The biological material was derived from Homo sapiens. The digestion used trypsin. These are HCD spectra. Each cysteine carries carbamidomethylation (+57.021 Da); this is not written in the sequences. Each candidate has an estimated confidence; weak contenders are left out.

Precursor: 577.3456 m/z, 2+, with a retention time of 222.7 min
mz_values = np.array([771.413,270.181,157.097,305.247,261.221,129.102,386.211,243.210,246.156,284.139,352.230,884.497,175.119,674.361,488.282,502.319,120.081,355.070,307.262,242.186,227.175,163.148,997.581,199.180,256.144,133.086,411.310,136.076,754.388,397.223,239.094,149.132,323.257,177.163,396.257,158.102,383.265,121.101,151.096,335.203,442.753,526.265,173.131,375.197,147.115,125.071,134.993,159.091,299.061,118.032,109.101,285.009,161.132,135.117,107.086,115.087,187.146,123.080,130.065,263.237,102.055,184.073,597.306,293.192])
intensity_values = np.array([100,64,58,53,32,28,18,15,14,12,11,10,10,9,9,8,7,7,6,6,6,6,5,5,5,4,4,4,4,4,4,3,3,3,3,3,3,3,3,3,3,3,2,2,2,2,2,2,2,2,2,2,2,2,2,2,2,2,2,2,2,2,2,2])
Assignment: [Carbamyl]-LLLPWLEAR
Match probability: 90%
Chemical formula: C55H88N14O13; Calculated monoisotopic mass: 1152.6655 Da; Bond coverage: 8 of 8; Organism: Homo sapiens
Fragment annotation: 102.055 is imm(E); 129.102 is a1; 157.097 is b1; 158.102 is b1+i; 159.091 is imm(W); 175.119 is y1; 199.180 is int LL-28; 227.175 is int LL; 242.186 is a2; 246.156 is y2; 256.144 is int PW-28; 270.181 is b2; 284.139 is int PW; 375.197 is y3; 383.265 is b3; 386.211 is y6^2; 397.223 is int LPW; 442.753 is y7^2; 488.282 is y4; 526.265 is int PWLE; 597.306 is int PWLEA; 674.361 is y5; 754.388 is y6-17; 771.413 is y6; 884.497 is y7; 997.581 is y8